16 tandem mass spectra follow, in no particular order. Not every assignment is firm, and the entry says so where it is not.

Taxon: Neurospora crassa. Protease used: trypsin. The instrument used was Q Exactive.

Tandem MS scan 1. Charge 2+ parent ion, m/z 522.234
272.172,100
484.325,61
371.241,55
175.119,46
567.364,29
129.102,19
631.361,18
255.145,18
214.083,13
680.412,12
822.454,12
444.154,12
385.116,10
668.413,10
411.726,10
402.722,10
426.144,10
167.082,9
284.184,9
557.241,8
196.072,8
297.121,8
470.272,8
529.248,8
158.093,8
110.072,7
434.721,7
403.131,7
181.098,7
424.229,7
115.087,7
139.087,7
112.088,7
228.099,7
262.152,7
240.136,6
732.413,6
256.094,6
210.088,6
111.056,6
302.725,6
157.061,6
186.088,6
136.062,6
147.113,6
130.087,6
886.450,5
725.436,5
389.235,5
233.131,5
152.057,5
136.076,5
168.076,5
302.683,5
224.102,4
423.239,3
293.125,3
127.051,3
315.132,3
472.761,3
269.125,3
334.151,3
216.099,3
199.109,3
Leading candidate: SS[+79.9663]GTM[+15.9949]IVPR
ID confidence: 80%
Not ruled out: S[+79.9663]SGTM[+15.9949]IVPR (20%)
Protein: BZIP transcription factor (NCU00805, Q7SCT7)
Ion assignments, assuming the first: 272.172 y2; 484.325 y4; 371.241 y3; 175.119 y1; 567.364 y5-CH4SO; 631.361 y5; 255.145 y2-NH3; 214.083 b3-H3PO4; 668.413 y6-CH4SO; 158.093 y1-NH3; 112.088 R-NH3 immonium; 732.413 y6; 157.061 b2-H3PO4; 725.436 y7-CH4SO; 315.132 b4-H3PO4

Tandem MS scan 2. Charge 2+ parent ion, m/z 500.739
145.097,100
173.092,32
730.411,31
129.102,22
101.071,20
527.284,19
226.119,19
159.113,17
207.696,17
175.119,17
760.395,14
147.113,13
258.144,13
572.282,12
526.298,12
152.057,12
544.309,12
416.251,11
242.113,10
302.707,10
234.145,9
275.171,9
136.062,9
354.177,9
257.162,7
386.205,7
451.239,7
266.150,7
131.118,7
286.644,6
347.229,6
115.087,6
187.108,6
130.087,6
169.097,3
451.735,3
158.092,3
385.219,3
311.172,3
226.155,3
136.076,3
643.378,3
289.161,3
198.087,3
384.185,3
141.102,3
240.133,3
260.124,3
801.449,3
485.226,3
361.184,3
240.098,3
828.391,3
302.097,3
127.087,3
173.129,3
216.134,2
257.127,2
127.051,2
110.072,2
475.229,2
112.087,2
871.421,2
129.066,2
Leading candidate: TASVQS[+79.9663]LSK
ID confidence: 99%
Calculated mass: 999.4638 Da
Share of listed intensity explained: 56%
Protein: Phosphatidylserine decarboxylase proenzyme 2 (PSD2, Q1K8E2)
Order not fixed by the main ion series: T1-A2, V4-S6
Ion assignments: 145.097 a2; 173.092 b2; 730.411 y7-H3PO4; 129.102 y1-H2O; 101.071 Q immonium; 159.113 internal-SV-CO; 147.113 y1; 258.144 internal-ASV; 544.309 y5-H3PO4; 416.251 y4-H3PO4; 242.113 b3-H2O; 234.145 y2; 386.205 internal-ASVQ; 347.229 y3; 187.108 internal-SV; 130.087 y1-NH3; 169.097 internal-SV-H2O; 643.378 y6-H3PO4; 240.133 internal-ASV-H2O; 260.124 b3; 801.449 y8-H3PO4; 828.391 y7; 216.134 y2-H2O

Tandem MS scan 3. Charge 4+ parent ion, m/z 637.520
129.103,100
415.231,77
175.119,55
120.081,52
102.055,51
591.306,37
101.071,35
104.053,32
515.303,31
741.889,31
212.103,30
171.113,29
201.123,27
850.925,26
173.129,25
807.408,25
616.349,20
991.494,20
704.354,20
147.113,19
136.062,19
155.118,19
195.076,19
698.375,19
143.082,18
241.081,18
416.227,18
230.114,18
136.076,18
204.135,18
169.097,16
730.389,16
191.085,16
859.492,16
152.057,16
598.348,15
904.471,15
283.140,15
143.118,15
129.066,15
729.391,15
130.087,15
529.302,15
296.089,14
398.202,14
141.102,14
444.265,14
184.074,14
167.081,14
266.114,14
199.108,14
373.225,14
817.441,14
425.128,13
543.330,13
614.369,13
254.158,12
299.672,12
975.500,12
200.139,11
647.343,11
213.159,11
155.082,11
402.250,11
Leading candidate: KLMAATQEES[+79.9663]DEEM[+15.9949]EDAKPNGK
ID confidence: 80%
Not ruled out: KLMAAT[+79.9663]QEESDEEM[+15.9949]EDAKPNGK (10%)
Protein: FK506-binding protein 4 (fkr-4, Q7SCN0)
Ion assignments, assuming the first: 129.103 y1-H2O; 415.231 y4; 102.055 E immonium; 101.071 Q immonium; 104.053 M immonium; 515.303 b5; 616.349 b6; 147.113 y1; 204.135 y2; 729.391 y7; 130.087 y1-NH3; 398.202 y4-NH3; 444.265 b4; 373.225 b3; 543.330 y5; 614.369 y6; 299.672 b6-H2O++

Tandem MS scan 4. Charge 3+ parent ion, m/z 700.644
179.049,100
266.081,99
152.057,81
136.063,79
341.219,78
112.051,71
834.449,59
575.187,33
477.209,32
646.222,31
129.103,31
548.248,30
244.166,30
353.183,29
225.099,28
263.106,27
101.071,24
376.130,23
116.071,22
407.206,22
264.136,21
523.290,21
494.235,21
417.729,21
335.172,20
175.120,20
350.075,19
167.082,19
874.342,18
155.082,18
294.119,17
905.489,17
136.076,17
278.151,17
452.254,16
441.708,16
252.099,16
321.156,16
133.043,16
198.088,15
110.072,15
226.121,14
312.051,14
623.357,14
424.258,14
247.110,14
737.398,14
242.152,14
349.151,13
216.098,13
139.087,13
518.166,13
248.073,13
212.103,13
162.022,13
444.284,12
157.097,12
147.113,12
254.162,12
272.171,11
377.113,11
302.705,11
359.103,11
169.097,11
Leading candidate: [+42.0106]-S[+79.9663]AS[+79.9663]PAGAPPTGVAPNGPQPPK
ID confidence: 99%
Calculated mass: 2098.9126 Da
Share of listed intensity explained: 31%
Protein: Uncharacterized protein (NCU04363, Q7RWR7)
Order not fixed by the main ion series: S1-V12, G16-Q18
Ion assignments: 341.219 y3; 834.449 y8; 575.187 b6-H3PO4; 646.222 b7-H3PO4; 129.103 y1-H2O; 244.166 y2; 353.183 internal-PPTG; 101.071 Q immonium; 523.290 internal-PPTGVA; 494.235 internal-PNGPQ; 417.729 y8++; 350.075 b3-H3PO4; 905.489 y9; 452.254 y4-NH3; 226.121 internal-PAG; 623.357 y6; 737.398 y7; 518.166 b5-H3PO4; 147.113 y1

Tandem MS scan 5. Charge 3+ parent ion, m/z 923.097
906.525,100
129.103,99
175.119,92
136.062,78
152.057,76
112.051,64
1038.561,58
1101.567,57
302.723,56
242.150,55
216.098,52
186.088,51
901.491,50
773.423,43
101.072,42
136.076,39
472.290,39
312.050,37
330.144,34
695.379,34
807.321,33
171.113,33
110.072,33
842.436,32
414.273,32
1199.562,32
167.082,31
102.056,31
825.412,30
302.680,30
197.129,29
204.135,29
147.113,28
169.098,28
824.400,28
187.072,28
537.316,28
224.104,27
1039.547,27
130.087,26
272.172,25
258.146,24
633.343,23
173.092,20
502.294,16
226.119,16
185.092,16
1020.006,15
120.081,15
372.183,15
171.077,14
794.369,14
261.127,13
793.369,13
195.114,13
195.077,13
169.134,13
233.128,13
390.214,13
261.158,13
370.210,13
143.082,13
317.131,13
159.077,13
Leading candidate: LGNSPYASQNQSTTS[+79.9663]IHQTLQQQR
ID confidence: 20%
Not ruled out: LGNSPYASQNQS[+79.9663]TTSIHQTLQQQR (15%); LGNSPY[+79.9663]ASQNQSTTSIHQTLQQQR (15%); LGNSPYASQNQSTT[+79.9663]SIHQTLQQQR (15%)
Ion assignments, assuming the first: 175.119 y1; 1038.561 y8; 901.491 y7; 773.423 y6; 101.072 Q immonium; 136.076 Y immonium; 171.113 b2; 110.072 H immonium; 372.183 b4

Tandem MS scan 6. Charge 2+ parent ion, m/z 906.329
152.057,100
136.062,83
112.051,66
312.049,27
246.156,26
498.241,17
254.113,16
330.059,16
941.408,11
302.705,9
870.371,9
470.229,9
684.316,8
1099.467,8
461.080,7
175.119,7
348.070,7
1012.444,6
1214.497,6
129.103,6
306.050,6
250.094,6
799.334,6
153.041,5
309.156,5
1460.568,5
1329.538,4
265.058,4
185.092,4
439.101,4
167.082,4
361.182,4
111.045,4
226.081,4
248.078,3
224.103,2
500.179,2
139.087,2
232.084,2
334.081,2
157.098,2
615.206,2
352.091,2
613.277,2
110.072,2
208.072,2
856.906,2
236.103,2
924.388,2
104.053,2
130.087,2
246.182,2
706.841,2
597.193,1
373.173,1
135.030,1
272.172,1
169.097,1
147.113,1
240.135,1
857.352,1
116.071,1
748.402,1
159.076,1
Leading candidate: S[+79.9663]PSMDDSAAADADHDAR
ID confidence: 90%
Not ruled out: SPS[+79.9663]MDDSAAADADHDAR (10%)
Calculated mass: 1810.6465 Da
Share of listed intensity explained: 26%
Protein: GTPase-activating protein GYP5 (NCU08499, Q7RUP0)
Order not fixed by the main ion series: S1-P2, D11-D13
Ion assignments, assuming the first: 246.156 y2; 498.241 y4; 254.113 b3-H3PO4; 941.408 y9; 870.371 y8; 1099.467 y11; 175.119 y1; 1012.444 y10; 1214.497 y12; 799.334 y7; 1460.568 y14; 1329.538 y13; 265.058 b2; 167.082 b2-H3PO4; 361.182 y3; 500.179 b5-H3PO4; 334.081 b3-H2O; 615.206 b6-H3PO4; 352.091 b3; 110.072 H immonium; 924.388 y9-NH3; 104.053 M immonium; 857.352 precursor-H3PO4++

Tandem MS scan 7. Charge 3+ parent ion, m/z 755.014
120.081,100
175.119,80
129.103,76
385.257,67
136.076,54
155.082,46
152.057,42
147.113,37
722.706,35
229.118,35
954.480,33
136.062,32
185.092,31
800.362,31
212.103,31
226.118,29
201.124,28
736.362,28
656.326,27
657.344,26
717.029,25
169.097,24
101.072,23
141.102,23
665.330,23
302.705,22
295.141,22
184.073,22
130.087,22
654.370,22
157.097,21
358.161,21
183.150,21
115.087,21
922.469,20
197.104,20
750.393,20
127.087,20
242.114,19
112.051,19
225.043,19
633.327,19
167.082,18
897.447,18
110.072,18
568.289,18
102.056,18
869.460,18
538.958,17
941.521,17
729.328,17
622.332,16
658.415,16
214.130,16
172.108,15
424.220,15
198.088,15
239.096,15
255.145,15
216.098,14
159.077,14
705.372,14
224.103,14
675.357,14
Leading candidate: GRPLS[+79.9663]EQFGPGASVASAM[+15.9949]YNK
ID confidence: 90%
Calculated mass: 2262.0140 Da
Share of listed intensity explained: 39%
Protein: M protein, serotype 2.1 (NCU08962, Q7S7F2)
Order not fixed by the main ion series: G1-R2, P3-V14, S16-M18, Y19-N20
Ion assignments: 120.081 F immonium; 129.103 y1-H2O; 136.076 Y immonium; 147.113 y1; 954.480 b9-H3PO4; 800.362 y7; 212.103 internal-GPG; 226.118 internal-PGA; 736.362 y7-CH4SO; 101.072 Q immonium; 665.330 y6-CH4SO; 130.087 y1-NH3; 922.469 y9-CH4SO; 197.104 b2-NH3; 750.393 b7-H3PO4; 102.056 E immonium; 729.328 y6; 622.332 b6-H3PO4; 214.130 b2; 424.220 y3; 198.088 internal-GAS-H2O; 216.098 internal-GAS

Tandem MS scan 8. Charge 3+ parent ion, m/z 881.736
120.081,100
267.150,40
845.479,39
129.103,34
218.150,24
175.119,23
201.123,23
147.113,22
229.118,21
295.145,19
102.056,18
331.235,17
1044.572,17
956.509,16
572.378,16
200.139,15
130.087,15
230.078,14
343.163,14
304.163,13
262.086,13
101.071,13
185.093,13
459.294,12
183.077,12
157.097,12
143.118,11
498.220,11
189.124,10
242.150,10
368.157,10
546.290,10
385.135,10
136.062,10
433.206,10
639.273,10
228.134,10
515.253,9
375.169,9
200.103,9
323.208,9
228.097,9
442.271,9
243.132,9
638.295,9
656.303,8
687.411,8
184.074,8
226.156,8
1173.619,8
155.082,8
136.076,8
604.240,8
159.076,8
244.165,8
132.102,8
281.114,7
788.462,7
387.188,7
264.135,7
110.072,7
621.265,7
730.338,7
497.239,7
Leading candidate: ASS[+79.9663]SANGVM[+15.9949]NINDLEAQGTDLQIAK
ID confidence: 50%
Not ruled out: ASSS[+79.9663]ANGVM[+15.9949]NINDLEAQGTDLQIAK (40%); AS[+79.9663]SSANGVM[+15.9949]NINDLEAQGTDLQIAK (10%)
Protein: DUF6699 domain-containing protein (NCU05498, Q7S6U1)
Ion assignments, assuming the first: 845.479 y8; 129.103 y1-H2O; 218.150 y2; 201.123 y2-NH3; 147.113 y1; 102.056 E immonium; 331.235 y3; 1044.572 y10; 956.509 y9-NH3; 572.378 y5; 200.139 y2-H2O; 130.087 y1-NH3; 343.163 internal-IND; 101.071 Q immonium; 459.294 y4; 375.169 internal-M[+15.9949]NI; 228.097 b3-H3PO4; 442.271 y4-NH3; 656.303 b8-H3PO4; 687.411 y6; 1173.619 y11; 159.076 b2; 788.462 y7; 387.188 internal-GTDL

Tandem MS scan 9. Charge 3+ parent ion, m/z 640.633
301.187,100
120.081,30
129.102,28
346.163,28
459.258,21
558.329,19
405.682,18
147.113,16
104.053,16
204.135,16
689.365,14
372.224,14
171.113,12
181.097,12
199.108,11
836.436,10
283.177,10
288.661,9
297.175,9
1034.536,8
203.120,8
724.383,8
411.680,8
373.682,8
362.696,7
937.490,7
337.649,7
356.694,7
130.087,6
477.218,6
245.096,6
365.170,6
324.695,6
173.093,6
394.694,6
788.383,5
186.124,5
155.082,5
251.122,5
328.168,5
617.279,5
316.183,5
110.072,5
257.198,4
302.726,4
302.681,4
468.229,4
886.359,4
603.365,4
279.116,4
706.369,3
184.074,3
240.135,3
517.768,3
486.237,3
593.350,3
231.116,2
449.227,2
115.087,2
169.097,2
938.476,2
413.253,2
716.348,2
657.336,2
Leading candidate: KKSS[+79.9663]PM[+15.9949]MPTFMVSAPGK
ID confidence: 65%
Not ruled out: KKS[+79.9663]SPM[+15.9949]MPTFMVSAPGK (25%); KKS[+79.9663]SPMM[+15.9949]PTFMVSAPGK (5%)
Protein: Mevalonate kinase (NCU03633, Q1K7Q1)
Ion assignments, assuming the first: 301.187 y3; 120.081 F immonium; 129.102 b2++; 459.258 y5; 558.329 y6; 147.113 y1; 104.053 M immonium; 204.135 y2; 689.365 y7; 372.224 y4; 171.113 internal-PT-CO; 181.097 internal-PT-H2O; 199.108 internal-PT; 836.436 y8; 283.177 y3-H2O; 1034.536 y10; 203.120 internal-MV-CO; 937.490 y9; 130.087 y1-NH3; 477.218 internal-MPTF; 245.096 internal-PM[+15.9949]; 394.694 b7-H3PO4++; 788.383 b7-H3PO4; 186.124 y2-H2O; 155.082 internal-PG; 251.122 internal-FM-CO; 257.198 b2; 886.359 b7; 279.116 internal-FM; 517.768 y10++; 231.116 internal-MV; 169.097 internal-AP; 413.253 b4-H3PO4; 657.336 b6-H3PO4

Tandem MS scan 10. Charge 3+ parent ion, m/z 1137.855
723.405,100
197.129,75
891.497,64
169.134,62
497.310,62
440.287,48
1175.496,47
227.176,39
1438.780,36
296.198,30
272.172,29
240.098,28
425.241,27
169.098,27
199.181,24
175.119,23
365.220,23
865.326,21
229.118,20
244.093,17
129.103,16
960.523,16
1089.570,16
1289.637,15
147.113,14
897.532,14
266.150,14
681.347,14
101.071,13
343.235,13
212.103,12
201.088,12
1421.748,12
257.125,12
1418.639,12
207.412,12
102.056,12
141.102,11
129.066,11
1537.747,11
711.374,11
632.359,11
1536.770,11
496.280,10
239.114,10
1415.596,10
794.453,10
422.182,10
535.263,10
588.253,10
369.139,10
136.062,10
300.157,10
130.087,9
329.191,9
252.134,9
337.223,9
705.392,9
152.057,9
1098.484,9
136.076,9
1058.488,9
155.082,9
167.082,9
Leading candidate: QQETNGEKAESETPAPVVEAEES[+79.9663]PAPEGPPVK
ID confidence: 90%
Calculated mass: 3410.5403 Da
Share of listed intensity explained: 47%
Protein: Uncharacterized protein (NCU07409, Q7S0U6)
Order not fixed by the main ion series: E3-E22, P24-A25, P26-E27, P30-V31
Ion assignments: 723.405 y7; 891.497 y9; 497.310 y5; 440.287 y4; 296.198 internal-PVV; 240.098 b2-NH3; 425.241 internal-PVVE; 365.220 internal-PAPV; 129.103 y1-H2O; 960.523 y10-H3PO4; 1089.570 y11-H3PO4; 1289.637 y13-H3PO4; 147.113 y1; 266.150 internal-PAP; 101.071 a1; 343.235 y3; 257.125 b2; 102.056 E immonium; 496.280 internal-PVVEA; 239.114 b2-H2O; 1415.596 b13-NH3; 369.139 b3-NH3; 300.157 internal-VEA; 130.087 y1-NH3; 252.134 internal-GPP; 705.392 y7-H2O; 1058.488 y10

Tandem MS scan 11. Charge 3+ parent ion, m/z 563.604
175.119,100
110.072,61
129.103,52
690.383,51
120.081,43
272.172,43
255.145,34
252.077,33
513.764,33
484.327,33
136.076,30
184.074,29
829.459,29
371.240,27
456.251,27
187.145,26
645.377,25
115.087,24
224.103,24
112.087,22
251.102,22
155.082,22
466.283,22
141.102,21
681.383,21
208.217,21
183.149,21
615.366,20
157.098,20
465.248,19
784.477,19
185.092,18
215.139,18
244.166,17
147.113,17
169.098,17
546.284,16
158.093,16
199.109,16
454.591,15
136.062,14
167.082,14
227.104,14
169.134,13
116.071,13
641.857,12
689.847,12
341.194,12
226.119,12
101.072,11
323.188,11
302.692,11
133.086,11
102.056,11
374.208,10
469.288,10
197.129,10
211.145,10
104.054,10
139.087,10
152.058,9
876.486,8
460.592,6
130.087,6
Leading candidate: LPS[+79.9663]RKSS[+79.9663]GTMIVPR
ID confidence: 30%
Not ruled out: LPSRKS[+79.9663]S[+79.9663]GTMIVPR (25%); LPS[+79.9663]RKS[+79.9663]SGTMIVPR (25%); LPSRKS[+79.9663]SGT[+79.9663]MIVPR (5%)
Protein: BZIP transcription factor (NCU00805, Q7SCT7)
Ion assignments, assuming the first: 175.119 y1; 272.172 y2; 255.145 y2-NH3; 484.327 y4; 371.240 y3; 112.087 R-NH3 immonium; 183.149 a2; 615.366 y5; 465.248 y9-H3PO4++; 158.093 y1-NH3; 211.145 b2; 104.054 M immonium

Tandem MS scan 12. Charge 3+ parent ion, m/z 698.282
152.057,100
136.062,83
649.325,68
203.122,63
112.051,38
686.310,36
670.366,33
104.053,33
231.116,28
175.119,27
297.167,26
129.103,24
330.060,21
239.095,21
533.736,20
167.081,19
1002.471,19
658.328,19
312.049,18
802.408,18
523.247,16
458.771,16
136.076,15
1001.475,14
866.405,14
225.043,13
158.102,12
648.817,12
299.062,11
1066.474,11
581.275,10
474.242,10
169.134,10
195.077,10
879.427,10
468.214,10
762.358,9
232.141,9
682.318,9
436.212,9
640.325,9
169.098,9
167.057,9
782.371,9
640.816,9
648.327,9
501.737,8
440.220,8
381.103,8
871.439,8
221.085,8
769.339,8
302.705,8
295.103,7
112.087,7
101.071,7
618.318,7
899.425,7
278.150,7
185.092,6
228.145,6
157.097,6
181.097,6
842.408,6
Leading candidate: VGM[+15.9949]GPSAADMGGS[+79.9663]PPMQHNR
ID confidence: 80%
Not ruled out: VGM[+15.9949]GPS[+79.9663]AADMGGSPPMQHNR (5%)
Protein: Chitin biosynthesis protein CHS5 (NCU07435, Q7SF18)
Ion assignments, assuming the first: 104.053 M immonium; 175.119 y1; 129.103 a2; 879.427 y7; 782.371 y6; 440.220 y7++; 769.339 y15-H3PO4++; 112.087 R-NH3 immonium; 101.071 Q immonium; 157.097 b2

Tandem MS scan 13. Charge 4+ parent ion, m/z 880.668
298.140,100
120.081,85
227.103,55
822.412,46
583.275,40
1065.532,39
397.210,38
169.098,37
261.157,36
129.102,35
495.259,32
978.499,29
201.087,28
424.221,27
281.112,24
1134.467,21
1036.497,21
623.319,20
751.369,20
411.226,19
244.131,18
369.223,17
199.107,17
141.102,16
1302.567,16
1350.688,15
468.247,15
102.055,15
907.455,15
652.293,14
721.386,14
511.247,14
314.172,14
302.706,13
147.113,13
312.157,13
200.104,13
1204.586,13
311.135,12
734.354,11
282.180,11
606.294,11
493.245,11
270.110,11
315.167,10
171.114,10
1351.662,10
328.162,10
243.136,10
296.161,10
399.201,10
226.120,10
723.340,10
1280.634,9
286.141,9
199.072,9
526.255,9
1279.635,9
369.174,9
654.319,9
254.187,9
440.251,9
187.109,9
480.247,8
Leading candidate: EAIAGS[+79.9663]PLGEEPAIESAAPEAVADVSGVAQQAYNK
ID confidence: 98%
Calculated mass: 3518.6454 Da
Share of listed intensity explained: 79%
Protein: G2/M phase checkpoint control protein Sum2 (NCU03366, Q7RX24)
Order not fixed by the main ion series: E1-A2, A4-E11, P12-A13, I14-V22, D24-V25, G27-V28
Ion assignments: 298.140 internal-EPA; 227.103 internal-EP; 822.412 y7; 583.275 internal-PEAVAD; 1065.532 y10; 397.210 internal-PLGE; 169.098 internal-PA; 261.157 y2; 129.102 y1-H2O; 495.259 y4; 978.499 y9; 201.087 b2; 424.221 y3; 1134.467 b11; 1036.497 b11-H3PO4; 623.319 y5; 751.369 y6; 411.226 internal-EPAI; 244.131 y2-NH3; 199.107 internal-EP-CO; 141.102 internal-PA-CO; 1302.567 b13; 1350.688 y13; 468.247 internal-PEAVA; 102.055 a1; 907.455 b10-H3PO4; 721.386 b8-H3PO4; 511.247 b6-H3PO4; 314.172 b3; 147.113 y1; 312.157 y5++; 200.104 internal-AQ; 1204.586 b13-H3PO4; 734.354 y6-NH3; 282.180 internal-PAI; 606.294 y5-NH3; 315.167 internal-SGVA; 171.114 internal-LG; 328.162 internal-AQQ; 243.136 internal-IE; 296.161 b3-H2O; 399.201 internal-AQQA; 1280.634 y12 iso1; 286.141 internal-VAD; 526.255 internal-PLGEE; 1279.635 y12; 187.109 internal-VS

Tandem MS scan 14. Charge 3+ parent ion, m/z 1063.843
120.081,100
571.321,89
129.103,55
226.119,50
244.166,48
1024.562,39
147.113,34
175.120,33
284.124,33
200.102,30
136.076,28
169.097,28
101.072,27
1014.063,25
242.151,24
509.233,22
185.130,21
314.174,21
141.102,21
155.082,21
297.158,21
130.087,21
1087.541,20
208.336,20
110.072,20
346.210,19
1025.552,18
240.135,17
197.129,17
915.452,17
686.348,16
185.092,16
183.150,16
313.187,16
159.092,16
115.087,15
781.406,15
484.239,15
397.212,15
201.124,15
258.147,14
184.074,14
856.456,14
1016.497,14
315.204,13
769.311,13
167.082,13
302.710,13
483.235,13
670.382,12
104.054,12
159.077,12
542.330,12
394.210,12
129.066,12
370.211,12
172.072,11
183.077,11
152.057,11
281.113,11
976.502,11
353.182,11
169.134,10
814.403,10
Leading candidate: LAEIQQLMGTT[+79.9663]PVSASDDDLPAWQVQAPK
ID confidence: 45%
Not ruled out: LAEIQQLMGTTPVSAS[+79.9663]DDDLPAWQVQAPK (20%); LAEIQQLMGTTPVS[+79.9663]ASDDDLPAWQVQAPK (15%); LAEIQQLMGT[+79.9663]TPVSASDDDLPAWQVQAPK (10%)
Protein: Uncharacterized protein (NCU01766, V5INI4)
Ion assignments, assuming the first: 129.103 y1-H2O; 244.166 y2; 1024.562 y9; 147.113 y1; 101.072 Q immonium; 185.130 b2; 314.174 b3; 130.087 y1-NH3; 159.092 W immonium; 856.456 y7; 315.204 y3; 670.382 y6; 104.054 M immonium; 542.330 y5

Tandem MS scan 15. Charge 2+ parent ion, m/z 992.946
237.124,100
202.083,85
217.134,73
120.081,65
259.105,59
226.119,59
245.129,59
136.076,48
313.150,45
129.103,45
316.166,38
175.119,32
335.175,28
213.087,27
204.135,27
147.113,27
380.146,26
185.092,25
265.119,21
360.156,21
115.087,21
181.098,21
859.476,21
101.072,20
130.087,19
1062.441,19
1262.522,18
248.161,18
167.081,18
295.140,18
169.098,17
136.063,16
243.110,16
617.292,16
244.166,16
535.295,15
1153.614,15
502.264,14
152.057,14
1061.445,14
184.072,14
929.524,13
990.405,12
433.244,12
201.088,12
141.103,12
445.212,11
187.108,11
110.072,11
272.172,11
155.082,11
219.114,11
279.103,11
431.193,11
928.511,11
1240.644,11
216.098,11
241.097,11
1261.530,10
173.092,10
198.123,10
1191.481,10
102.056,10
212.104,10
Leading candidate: NSGYPQSPQS[+79.9663]PVQSLMGK
ID confidence: 75%
Not ruled out: NSGYPQS[+79.9663]PQSPVQSLMGK (20%)
Protein: Protein transport protein sec73 (NCU01465, V5ILK3)
Ion assignments, assuming the first: 202.083 b2; 259.105 b3; 136.076 Y immonium; 313.150 internal-PQS; 129.103 y1-H2O; 335.175 y3; 204.135 y2; 147.113 y1; 859.476 y8; 101.072 Q immonium; 130.087 y1-NH3; 295.140 internal-PQS-H2O; 617.292 y11-H2O++; 535.295 y5; 1153.614 y11-H3PO4; 184.072 b2-H2O; 187.108 y2-NH3; 1240.644 y12-H3PO4; 241.097 b3-H2O

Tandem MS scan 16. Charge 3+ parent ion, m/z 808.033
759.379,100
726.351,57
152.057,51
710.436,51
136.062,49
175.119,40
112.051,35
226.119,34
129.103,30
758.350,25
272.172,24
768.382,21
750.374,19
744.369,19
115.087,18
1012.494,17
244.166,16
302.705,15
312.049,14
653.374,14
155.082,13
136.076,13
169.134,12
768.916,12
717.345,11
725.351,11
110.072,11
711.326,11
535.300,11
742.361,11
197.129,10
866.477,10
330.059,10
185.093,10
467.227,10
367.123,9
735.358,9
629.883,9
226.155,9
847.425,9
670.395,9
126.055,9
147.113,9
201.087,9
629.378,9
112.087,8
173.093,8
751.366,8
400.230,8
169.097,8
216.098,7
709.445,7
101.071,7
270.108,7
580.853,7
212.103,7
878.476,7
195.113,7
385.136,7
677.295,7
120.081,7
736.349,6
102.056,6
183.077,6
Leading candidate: RSSM[+15.9949]VGPPNPQY[+79.9663]PQQQMPQR
ID confidence: 45%
Not ruled out: RSS[+79.9663]M[+15.9949]VGPPNPQYPQQQMPQR (5%); RS[+79.9663]SM[+15.9949]VGPPNPQYPQQQMPQR (5%)
Ion assignments, assuming the first: 175.119 y1; 1012.494 y8; 136.076 Y immonium; 112.087 R-NH3 immonium; 400.230 y3; 101.071 Q immonium